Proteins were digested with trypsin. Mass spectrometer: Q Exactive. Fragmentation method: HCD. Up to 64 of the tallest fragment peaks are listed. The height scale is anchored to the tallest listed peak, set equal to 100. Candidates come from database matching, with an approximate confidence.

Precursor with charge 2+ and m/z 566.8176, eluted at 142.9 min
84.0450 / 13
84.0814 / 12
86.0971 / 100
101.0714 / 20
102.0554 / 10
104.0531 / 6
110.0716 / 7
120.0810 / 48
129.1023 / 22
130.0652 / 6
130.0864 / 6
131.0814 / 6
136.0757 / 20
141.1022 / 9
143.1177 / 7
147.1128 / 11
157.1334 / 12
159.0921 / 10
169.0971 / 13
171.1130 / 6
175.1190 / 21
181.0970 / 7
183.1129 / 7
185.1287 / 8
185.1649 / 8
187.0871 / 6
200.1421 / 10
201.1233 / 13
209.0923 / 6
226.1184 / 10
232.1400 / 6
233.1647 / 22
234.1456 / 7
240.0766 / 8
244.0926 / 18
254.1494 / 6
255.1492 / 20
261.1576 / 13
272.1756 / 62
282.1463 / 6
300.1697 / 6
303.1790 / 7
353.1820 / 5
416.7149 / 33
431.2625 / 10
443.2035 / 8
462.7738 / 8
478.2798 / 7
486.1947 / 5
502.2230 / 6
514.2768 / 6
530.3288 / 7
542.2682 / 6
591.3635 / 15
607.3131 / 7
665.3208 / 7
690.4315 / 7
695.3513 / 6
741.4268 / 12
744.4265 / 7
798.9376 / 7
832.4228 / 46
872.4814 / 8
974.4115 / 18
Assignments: 175.1190 (y1), 232.1400 (y2), 478.2798 (y4), 591.3635 (y5), 690.4315 (y6), 462.7738 (y8^2+), 209.0923 (b2), 443.2035 (b4), 542.2682 (b5), 84.0450 (a1), 181.0970 (a2), 514.2768 (a5), 86.0971 (imm. L/I), 101.0714 (imm. Q), 110.0716 (imm. H), 120.0810 (imm. F)
Proposed peptide: [Gln->pyro-Glu]-QPPHVLFVGR [near certain]
Backbone bonds with an ion: 6 of 9
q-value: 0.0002
Observed mass: 1131.621 Da